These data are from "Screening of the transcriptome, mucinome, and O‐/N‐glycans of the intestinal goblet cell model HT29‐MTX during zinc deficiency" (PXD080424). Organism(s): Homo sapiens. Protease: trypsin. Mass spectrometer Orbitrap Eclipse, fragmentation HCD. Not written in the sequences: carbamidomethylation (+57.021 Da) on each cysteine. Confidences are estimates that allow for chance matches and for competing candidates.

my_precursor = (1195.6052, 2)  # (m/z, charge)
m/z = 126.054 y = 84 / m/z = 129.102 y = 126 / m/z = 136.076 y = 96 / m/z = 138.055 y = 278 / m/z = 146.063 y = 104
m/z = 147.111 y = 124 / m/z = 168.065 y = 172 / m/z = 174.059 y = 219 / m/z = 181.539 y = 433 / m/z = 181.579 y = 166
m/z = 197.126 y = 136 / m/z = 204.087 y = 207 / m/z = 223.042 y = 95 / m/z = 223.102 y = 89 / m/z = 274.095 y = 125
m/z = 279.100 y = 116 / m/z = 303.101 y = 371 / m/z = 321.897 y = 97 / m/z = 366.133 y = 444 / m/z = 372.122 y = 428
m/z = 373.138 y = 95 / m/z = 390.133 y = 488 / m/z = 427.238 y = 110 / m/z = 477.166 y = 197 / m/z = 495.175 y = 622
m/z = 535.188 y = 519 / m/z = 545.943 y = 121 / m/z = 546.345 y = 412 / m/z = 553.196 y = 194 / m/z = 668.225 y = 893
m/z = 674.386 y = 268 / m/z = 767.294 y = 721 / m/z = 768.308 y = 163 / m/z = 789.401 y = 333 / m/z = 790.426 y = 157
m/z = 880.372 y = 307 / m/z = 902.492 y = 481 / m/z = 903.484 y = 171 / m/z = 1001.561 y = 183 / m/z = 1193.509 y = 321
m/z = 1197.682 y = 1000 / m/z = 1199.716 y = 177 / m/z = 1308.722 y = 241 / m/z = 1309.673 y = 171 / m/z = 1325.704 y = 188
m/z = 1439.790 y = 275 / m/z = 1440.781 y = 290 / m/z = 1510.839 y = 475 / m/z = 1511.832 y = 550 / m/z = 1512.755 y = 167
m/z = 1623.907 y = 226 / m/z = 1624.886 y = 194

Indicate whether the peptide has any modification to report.
Yes, acetylation on the N-terminus.

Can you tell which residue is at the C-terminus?
Lysine (K)

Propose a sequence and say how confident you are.
1) [Acetyl]-MESYDVIANQPVVIDNGSGVIK (prob. 0.99)

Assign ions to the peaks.
147.111 → y1
674.386 → y7
789.401 → y8
902.492 → y9
1001.561 → y10
1197.682 → y12
1439.790 → y14
1510.839 → y15
1623.907 → y16
174.059 → b1
303.101 → b2
390.133 → b3
553.196 → b4
668.225 → b5
767.294 → b6
880.372 → b7
1193.509 → b10
129.102 → y1-H2O
1308.722 → y13-NH3
372.122 → b3-H2O
535.188 → b4-H2O
146.063 → a1
495.175 → internal-ESYD
136.076 → immonium Y
1440.781 → y14 isotope
1511.832 → y15 isotope

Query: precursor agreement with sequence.
That is an error of +5.2 ppm, since the calculated m/z is 1195.5990.